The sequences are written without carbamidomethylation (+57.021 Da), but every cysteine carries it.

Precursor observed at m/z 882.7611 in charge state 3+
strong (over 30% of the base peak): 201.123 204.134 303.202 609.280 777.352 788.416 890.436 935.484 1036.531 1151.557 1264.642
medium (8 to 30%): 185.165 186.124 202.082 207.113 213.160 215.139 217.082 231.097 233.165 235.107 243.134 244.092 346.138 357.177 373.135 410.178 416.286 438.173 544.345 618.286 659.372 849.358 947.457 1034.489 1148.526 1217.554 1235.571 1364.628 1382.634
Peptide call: GENHPLEIGSNSFIDTFEDQLVGK (0.99)
Precursor mass error: +0.2 ppm; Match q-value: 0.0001; Precursor neutral mass: 2645.261 Da
Identified fragments: 204.134 (y2), 303.202 (y3), 416.286 (y4), 544.345 (y5), 659.372 (y6), 788.416 (y7), 935.484 (y8), 1036.531 (y9), 1151.557 (y10), 1264.642 (y11), 438.173 (b4), 777.352 (b7), 890.436 (b8), 947.457 (b9), 1034.489 (b10), 1148.526 (b11), 1235.571 (b12), 618.286 (b12++), 1382.634 (b13), 186.124 (y2-H2O), 1217.554 (b12-H2O), 609.280 (b12-H2O++), 1364.628 (b13-H2O), 410.178 (a4), 185.165 (LV-CO internal), 202.082 (SN internal), 207.113 (SF-CO internal), 213.160 (LV internal), 215.139 (LE-CO internal), 217.082 (DT internal), 235.107 (SF internal), 243.134 (LE internal), 244.092 (EN internal), 346.138 (GSNS internal), 357.177 (DQL internal), 373.135 (EDQ internal)

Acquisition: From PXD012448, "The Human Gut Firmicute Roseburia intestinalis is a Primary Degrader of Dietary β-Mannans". Sample organism: Roseburia intestinalis L1-82. Experimental condition: strain: L1-82; genome: PRJNA30005; medium: YCFA with 0.5% glucose; time: mid-exponential phase. Enzyme: trypsin. Instrument used: Q Exactive. Fragmentation used: HCD.